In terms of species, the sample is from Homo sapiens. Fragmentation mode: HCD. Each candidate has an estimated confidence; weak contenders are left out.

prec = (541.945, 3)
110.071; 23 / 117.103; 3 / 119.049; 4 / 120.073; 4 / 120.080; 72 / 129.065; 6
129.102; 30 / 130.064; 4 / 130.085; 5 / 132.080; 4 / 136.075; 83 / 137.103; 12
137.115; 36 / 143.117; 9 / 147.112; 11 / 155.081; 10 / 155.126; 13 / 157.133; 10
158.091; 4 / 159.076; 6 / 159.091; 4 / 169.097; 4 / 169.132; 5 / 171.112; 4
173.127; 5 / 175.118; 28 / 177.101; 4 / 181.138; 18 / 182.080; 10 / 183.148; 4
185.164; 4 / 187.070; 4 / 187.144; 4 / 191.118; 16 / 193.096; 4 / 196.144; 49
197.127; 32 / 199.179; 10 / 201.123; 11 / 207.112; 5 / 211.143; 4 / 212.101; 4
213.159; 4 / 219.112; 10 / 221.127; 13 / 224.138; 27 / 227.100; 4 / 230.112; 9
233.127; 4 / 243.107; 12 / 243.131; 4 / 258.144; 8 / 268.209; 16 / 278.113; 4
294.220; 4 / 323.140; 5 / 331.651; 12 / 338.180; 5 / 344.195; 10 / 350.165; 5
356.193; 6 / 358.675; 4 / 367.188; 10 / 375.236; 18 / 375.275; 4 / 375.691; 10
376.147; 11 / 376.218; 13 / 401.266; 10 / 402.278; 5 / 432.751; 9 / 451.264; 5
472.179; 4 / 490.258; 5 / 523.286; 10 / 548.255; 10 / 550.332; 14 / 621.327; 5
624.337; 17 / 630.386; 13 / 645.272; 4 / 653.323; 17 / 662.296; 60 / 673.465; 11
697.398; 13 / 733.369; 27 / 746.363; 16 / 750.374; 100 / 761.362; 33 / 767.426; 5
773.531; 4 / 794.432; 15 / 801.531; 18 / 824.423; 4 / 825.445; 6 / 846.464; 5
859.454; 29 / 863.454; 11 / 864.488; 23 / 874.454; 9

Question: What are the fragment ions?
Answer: 175.12 -> y1, 375.24 -> y3, 490.26 -> y4, 653.32 -> y5, 750.37 -> y6, 375.69 -> y6^2, 863.45 -> y7, 548.26 -> b4, 662.30 -> b5, 331.65 -> b5^2, 761.36 -> b6, 874.45 -> b7, 158.09 -> y1-NH3, 645.27 -> b5-NH3, 323.14 -> b5-NH3^2, 733.37 -> a6, 376.15 -> int(PYD), 136.08 -> immonium Y

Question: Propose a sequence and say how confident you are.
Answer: NRYNNVLPYDISR
ID confidence: near certain, 99%
Alternatives: none close

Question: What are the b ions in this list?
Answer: b4, b5, b6 and b7.

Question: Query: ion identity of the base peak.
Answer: The peak at m/z 750.374 is assigned to y6, which represents the last 6 residues (PYDISR), charge 1+.

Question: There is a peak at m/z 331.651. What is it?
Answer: You are looking at b5^2 at m/z 331.651, which corresponds to the first 5 residues (NRYNN), charge 2+.

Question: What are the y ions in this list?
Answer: y1, y3, y4, y5, y6 and y7.